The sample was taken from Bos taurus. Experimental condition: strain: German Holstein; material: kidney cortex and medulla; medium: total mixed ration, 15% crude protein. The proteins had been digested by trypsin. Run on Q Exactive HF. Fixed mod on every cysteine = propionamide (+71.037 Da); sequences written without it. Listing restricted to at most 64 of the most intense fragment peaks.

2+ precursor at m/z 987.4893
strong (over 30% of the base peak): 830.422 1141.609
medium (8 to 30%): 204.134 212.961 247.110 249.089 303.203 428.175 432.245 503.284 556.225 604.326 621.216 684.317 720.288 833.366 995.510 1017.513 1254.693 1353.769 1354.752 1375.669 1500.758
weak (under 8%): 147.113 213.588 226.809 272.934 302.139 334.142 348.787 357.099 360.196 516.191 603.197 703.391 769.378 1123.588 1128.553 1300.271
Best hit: N[Deamidated]GDSVM[Oxidation]VLPTIPEEEAKK
Reliability: 85%
Monoisotopic mass: 1972.9663 Da
Mass error: -1.2 ppm
Intensity explained: 62%
Cleavages seen: 6 of 17
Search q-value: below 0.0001
Species: Bos taurus
Peak assignments:
147.11,y1 +K
604.33,y5
830.42,y7 +PE
1141.61,y10 +PTI
1254.69,y11 +L
1353.77,y12 +V
621.22,b6
720.29,b7 +V
833.37,b8 +L
1123.59,y10-H2O
357.10,b4-H2O
603.20,b6-H2O
247.11,int VM[Oxidation]
334.14,int SVM[Oxidation]
360.20,int M[Oxidation]VL
556.23,int PEEEA
684.32,int PEEEAK